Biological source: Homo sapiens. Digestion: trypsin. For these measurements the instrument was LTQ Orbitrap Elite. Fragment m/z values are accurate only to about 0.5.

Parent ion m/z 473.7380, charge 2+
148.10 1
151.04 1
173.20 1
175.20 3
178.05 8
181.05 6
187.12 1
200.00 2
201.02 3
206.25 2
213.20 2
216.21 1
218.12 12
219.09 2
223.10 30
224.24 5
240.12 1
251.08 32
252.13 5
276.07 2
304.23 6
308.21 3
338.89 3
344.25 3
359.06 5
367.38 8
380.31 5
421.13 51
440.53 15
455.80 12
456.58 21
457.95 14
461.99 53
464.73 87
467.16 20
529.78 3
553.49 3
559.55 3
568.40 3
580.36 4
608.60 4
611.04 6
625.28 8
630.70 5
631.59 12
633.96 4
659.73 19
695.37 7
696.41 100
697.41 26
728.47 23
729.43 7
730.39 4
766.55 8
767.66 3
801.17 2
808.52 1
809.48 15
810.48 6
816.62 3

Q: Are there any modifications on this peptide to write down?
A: Yes. Present: a heavy SILAC label on R8.

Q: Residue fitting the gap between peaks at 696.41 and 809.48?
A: For a gap of 113.07, the match is leucine or isoleucine (L/I), with residue mass 113.08.

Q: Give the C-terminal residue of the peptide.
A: Arginine, R.

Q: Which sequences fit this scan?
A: HIAEEADR[+6.0201] (confidence 0.98)

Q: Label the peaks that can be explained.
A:
ion	m/z
y1+	181.05
y3+	367.38
y5+	625.28
y6+	696.41
y7+	809.48
b2+	251.08
b5+	580.36
b7+	766.55
b3-H2O+	304.23
a2+	223.10
prec-H2O++	464.73
y6+ isotope	697.41
b7+ isotope	767.66
y7+ isotope	810.48

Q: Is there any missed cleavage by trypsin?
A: The peptide contains none.

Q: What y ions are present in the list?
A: y1, y3, y5, y6 and y7.

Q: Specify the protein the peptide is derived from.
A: Tropomyosin alpha-3 chain (TPM3, P06753), residues 154 to 161 (shared; other genes: 1).